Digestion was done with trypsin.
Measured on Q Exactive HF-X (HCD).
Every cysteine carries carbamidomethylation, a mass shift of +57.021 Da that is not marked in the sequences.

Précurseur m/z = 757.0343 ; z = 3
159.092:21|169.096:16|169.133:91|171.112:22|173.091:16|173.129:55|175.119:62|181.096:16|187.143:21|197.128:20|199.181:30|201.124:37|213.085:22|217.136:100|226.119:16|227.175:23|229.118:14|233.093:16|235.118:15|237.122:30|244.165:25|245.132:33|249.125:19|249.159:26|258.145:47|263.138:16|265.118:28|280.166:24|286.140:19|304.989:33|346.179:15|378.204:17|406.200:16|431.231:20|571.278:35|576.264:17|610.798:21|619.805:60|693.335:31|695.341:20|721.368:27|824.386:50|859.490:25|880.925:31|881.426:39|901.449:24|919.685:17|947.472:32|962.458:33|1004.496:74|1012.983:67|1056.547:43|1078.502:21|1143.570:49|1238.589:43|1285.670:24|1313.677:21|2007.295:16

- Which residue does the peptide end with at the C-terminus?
  It is arginine (R).

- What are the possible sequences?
  IMTYLFDFPHGPEPNTPHR
Match probability: 0.99

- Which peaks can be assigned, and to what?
    175.119 y1 +R
  721.368 y6
  947.472 y8 +PE
  1004.496 y9 +G
  571.278 y10^2+ +H
  619.805 y11^2+ +P
  693.335 y12^2+ +F
  824.386 y14^2+ +FD
  880.925 y15^2+ +L
  962.458 y16^2+ +Y
  1012.983 y17^2+ +T
  1078.502 y18^2+ +M
  245.132 b2 +IM
  346.179 b3 +T
  610.798 y11-18^2+
  217.136 a2
  233.093 internal MT
  235.118 internal PH
  237.122 internal TY-28
  265.118 internal TY
  378.204 internal TYL
  881.426 y15^2+ iso1

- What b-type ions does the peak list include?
  b2 and b3.

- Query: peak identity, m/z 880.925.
  Ion: y15^2+. m/z: 880.925. Corresponds to the last 15 residues (LFDFPHGPEPNTPHR), charge 2+.

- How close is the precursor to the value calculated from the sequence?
  Compared with the calculated m/z (757.0335), the error amounts to +1.1 ppm.

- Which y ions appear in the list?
  y1, y6, y8, y9, y10, y11, y12, y14, y15, y16, y17 and y18.